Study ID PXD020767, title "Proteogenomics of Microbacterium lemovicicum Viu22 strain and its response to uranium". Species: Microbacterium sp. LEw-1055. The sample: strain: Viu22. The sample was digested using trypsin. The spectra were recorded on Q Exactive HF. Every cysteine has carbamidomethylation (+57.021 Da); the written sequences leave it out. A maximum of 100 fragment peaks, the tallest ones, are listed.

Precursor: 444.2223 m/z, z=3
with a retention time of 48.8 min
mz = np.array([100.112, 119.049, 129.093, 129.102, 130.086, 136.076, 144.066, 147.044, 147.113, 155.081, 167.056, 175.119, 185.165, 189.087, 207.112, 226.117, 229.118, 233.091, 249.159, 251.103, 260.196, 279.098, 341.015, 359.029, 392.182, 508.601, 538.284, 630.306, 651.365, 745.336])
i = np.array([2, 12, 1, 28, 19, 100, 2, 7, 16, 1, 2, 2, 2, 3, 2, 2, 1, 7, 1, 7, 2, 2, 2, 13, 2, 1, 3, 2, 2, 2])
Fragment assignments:
m/z 136.076: immonium Y
m/z 129.102: y1-H2O
m/z 130.086: y1-NH3
m/z 147.113: y1
m/z 251.103: a2
m/z 538.284: y4
m/z 260.196: y2
m/z 279.098: b2
m/z 651.365: y5
m/z 392.182: internal-LDY
m/z 229.118: internal-LD
Sequence: YDTGDKLDYIK (confidence 0.99)
Elemental formula: C60H91N13O21 | Calculated mass: 1329.6452 Da | Bonds covered: 5 of 10